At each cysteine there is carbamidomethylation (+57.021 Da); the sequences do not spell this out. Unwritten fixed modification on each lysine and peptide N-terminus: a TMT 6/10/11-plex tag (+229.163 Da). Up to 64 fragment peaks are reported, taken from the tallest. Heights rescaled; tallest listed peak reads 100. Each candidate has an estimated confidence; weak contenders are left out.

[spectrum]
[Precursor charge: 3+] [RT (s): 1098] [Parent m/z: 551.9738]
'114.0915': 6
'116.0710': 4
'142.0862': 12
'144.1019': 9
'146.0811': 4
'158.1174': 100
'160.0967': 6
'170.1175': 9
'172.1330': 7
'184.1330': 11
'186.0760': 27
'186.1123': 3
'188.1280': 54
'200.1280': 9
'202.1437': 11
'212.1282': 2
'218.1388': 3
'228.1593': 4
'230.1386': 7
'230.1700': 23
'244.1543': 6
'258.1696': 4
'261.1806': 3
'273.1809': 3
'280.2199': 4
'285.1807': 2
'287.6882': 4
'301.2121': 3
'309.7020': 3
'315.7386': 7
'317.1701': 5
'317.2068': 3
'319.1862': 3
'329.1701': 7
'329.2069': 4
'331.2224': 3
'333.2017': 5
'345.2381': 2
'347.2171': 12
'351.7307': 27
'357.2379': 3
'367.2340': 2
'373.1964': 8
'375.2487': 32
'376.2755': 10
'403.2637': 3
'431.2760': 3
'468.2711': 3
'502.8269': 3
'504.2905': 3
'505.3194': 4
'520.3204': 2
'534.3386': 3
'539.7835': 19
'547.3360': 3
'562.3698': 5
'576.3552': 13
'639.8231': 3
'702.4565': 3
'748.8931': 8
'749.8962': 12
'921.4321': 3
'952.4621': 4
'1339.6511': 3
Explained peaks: 351.7307: b2^2+, 230.1700: whole tag, 539.7835: b5^2+, 576.3552: y3, 376.2755: y1, 244.1543: y2-H2O^2+, 952.4621: y6, 505.3194: y2, 702.4565: b2, 639.8231: b7^2+
First choice: KDTCDAEK
ID confidence: good
Precursor error: -1.0 ppm
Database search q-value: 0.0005
Source protein: E3 ubiquitin-protein ligase UBR3 (Ubr3, Q5U430)
Species: Mus musculus
Order taken from the database: K1-D2, T3-D5

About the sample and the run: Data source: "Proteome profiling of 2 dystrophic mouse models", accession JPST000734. Species of origin: Mus musculus. Sample details: strain: C57BL/6 background; material: tibialis anterior muscle; health: mixed: healthy and Duchenne muscular dystrophy models; multiplexed genotypes: wild type, mdx, mdx52 (3 mice each); fraction: IEF fraction 57. Proteolysis was carried out with trypsin. Fragmentation: HCD; instrument: Q Exactive.